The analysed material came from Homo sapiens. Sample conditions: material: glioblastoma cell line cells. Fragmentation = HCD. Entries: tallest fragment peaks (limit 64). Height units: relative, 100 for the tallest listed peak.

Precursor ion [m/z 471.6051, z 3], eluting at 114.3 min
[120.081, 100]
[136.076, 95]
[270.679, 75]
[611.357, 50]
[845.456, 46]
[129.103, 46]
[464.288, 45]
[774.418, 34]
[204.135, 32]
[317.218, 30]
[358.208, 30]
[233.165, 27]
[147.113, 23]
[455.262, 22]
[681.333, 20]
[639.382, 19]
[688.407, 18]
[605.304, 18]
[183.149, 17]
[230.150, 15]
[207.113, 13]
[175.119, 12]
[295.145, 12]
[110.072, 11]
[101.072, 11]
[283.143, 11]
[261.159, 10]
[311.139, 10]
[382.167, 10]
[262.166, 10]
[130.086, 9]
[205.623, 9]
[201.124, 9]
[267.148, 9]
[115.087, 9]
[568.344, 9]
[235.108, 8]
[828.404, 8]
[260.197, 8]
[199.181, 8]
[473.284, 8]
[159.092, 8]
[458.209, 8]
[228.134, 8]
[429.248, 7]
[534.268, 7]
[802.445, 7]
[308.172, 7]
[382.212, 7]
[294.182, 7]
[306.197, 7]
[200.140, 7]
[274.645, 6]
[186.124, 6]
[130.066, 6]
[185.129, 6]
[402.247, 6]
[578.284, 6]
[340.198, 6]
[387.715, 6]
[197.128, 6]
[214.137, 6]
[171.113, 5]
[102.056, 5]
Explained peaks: 101.072 [imm Q]; 120.081 [imm F]; 129.103 [y1-H2O+]; 130.086 [y1-NH3+]; 136.076 [imm Y]; 147.113 [y1+]; 171.113 [int(LG)]; 185.129 [int(IA)]; 186.124 [y2-H2O+]; 204.135 [y2+]; 207.113 [int(AY-CO)]; 228.134 [b4++]; 230.150 [b2+]; 233.165 [int(FL-CO)]; 235.108 [int(AY)]; 261.159 [int(FL)]; 267.148 [int(FF-CO)]; 283.143 [int(YF-CO)]; 295.145 [int(FF)]; 311.139 [int(YF)]; 317.218 [y3+]; 340.198 [b3-H2O+]; 358.208 [b3+]; 387.715 [y6++]; 455.262 [b4+]; 458.209 [int(YFF)]; 464.288 [y4+]; 568.344 [b5+]; 611.357 [y5+]; 639.382 [b6+]; 774.418 [y6+]; 802.445 [b7+]; 845.456 [y7+]
Best match: TKQPIAYFFLGK (99%)
Modifications: none | Theoretical neutral mass: 1411.7864 Da | Precursor mass error: +5.0 ppm | Explained intensity: 69% | Bond coverage: 10 of 11 | From protein: Sterile alpha motif domain-containing protein 9 (SAMD9, Q5K651) | Residues: 1474-1485 | Taxon: Homo sapiens